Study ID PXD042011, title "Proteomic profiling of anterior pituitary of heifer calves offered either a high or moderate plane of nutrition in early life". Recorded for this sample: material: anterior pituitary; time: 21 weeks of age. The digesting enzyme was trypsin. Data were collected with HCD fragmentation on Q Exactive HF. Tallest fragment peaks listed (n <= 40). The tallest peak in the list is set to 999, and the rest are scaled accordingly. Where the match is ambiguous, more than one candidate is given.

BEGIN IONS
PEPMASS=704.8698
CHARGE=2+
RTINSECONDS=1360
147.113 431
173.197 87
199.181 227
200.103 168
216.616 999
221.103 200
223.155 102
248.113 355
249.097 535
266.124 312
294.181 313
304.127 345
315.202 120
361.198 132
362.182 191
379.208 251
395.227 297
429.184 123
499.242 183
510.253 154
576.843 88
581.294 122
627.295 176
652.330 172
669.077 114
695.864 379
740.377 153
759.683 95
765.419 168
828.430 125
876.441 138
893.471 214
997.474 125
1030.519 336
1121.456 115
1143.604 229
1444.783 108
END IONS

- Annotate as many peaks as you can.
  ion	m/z
y1	147.113
y2	294.181
y3	395.227
y4	510.253
y5	581.294
y6	652.330
y7	765.419
y8	893.471
y9	1030.519
y10	1143.604
b2	266.124
b3	379.208
y8-NH3	876.441
b2-H2O	248.113
b2-NH3	249.097
b3-H2O	361.198
b3-NH3	362.182
b4-NH3	499.242
b5-NH3	627.295
b6-NH3	740.377
b9-NH3	997.474
parent-H2O++	695.864

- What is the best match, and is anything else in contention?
  QHLHQLAADTFK
Reliability: 0.99